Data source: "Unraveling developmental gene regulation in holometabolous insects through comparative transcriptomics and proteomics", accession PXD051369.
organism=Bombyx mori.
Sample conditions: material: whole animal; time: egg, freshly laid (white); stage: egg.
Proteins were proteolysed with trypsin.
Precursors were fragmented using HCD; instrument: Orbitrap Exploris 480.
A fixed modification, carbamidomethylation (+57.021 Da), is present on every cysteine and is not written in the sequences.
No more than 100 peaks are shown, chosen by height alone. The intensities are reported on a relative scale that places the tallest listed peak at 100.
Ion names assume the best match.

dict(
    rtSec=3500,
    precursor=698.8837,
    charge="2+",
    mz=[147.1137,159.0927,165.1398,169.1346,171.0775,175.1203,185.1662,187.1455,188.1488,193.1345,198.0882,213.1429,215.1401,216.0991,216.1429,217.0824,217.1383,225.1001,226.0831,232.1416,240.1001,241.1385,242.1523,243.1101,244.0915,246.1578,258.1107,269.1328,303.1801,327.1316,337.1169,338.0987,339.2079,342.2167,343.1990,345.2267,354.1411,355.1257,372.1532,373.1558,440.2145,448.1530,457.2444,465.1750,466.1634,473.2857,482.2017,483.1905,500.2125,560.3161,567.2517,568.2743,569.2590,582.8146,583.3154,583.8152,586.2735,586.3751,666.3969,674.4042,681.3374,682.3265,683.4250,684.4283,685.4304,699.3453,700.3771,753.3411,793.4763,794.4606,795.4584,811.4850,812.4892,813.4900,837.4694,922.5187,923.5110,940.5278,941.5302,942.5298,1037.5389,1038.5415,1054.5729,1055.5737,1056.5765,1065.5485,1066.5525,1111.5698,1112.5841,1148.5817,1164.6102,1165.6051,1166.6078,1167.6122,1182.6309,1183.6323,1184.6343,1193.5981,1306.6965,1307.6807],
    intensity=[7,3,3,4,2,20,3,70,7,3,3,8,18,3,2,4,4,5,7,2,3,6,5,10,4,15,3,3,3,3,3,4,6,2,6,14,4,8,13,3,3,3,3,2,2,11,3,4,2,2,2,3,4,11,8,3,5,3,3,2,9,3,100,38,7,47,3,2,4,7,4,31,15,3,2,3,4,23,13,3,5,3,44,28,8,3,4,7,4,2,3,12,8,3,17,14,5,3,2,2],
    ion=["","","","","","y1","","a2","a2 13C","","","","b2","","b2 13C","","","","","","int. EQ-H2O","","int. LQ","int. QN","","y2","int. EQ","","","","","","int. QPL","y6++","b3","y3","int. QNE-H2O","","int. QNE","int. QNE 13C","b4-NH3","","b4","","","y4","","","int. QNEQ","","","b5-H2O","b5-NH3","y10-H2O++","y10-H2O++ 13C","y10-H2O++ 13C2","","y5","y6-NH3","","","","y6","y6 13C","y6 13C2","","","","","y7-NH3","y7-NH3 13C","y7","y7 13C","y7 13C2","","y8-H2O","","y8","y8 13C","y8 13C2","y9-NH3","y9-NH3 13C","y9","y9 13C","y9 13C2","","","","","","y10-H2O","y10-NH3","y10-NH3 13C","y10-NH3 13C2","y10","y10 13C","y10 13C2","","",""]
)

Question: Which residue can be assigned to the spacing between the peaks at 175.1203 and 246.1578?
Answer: Taking the difference yields 71.0375, in agreement with alanine (A), residue mass 71.0371.

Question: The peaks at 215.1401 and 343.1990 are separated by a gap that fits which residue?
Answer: The peaks are 128.0589 apart, matching glutamine (Q) with residue mass 128.0586.

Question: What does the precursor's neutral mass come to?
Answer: 1395.753 Da, which is the difference m/z − 1.00728 multiplied by 2.

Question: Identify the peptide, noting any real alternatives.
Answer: TLQNEQPLQVAR
Est. probability: 99%

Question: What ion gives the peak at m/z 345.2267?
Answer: The identity of the m/z 345.2267 peak is y3: the last 3 residues (VAR), charge 1+.

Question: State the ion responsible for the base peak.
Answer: m/z 683.4250 is assigned as y6, that is, the last 6 residues (PLQVAR), charge 1+.

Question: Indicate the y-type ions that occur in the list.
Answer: y1, y2, y3, y4, y5, y6, y7, y8, y9 and y10.